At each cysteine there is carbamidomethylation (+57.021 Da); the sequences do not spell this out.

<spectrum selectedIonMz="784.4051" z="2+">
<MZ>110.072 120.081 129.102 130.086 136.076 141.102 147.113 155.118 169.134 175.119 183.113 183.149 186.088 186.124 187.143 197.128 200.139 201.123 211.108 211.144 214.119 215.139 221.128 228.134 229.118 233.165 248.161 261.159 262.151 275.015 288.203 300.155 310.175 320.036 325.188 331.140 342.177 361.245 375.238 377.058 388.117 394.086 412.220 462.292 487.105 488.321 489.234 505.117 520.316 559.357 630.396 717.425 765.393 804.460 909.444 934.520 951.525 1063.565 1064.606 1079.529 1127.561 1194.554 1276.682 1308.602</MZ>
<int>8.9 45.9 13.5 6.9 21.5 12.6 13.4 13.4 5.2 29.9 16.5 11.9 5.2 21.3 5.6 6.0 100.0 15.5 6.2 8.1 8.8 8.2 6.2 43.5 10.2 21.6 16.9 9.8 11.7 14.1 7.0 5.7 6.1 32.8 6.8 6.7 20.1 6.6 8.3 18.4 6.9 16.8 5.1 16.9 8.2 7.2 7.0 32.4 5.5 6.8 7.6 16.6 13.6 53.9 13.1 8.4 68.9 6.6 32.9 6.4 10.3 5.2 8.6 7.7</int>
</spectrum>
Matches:
* NINVEEM[Oxidation]FLTITK (almost certain, 99%)
Calculated mass: 1566.7963 Da
Intensity explained: 32%
Backbone bonds with an ion: 7 of 12
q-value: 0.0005
Peptide ends: one end was not made by the enzyme
Peak labels:
120.081: imm(F)
129.102: y1-H2O+
130.086: y1-NH3+
147.113: y1+
200.139: a2+
211.108: b2-NH3+
228.134: b2+
248.161: y2+
342.177: b3+
361.245: y3+
462.292: y4+
934.520: y8-CH4SO+
1063.565: y9-CH4SO+
1127.561: y9+
1276.682: y11-CH4SO+

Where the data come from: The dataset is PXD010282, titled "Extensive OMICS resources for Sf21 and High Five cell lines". The study covers Spodoptera frugiperda and Trichoplusia ni. The sample: strain: Sf21; material: cells; extract: tryptic peptides, high pH reversed-phase prefractionated; method: MaxQuant Andromeda peak list, HCD FTMS. For digestion, trypsin was used. Fragments with a clear isotope pattern were recalculated as singly charged ions.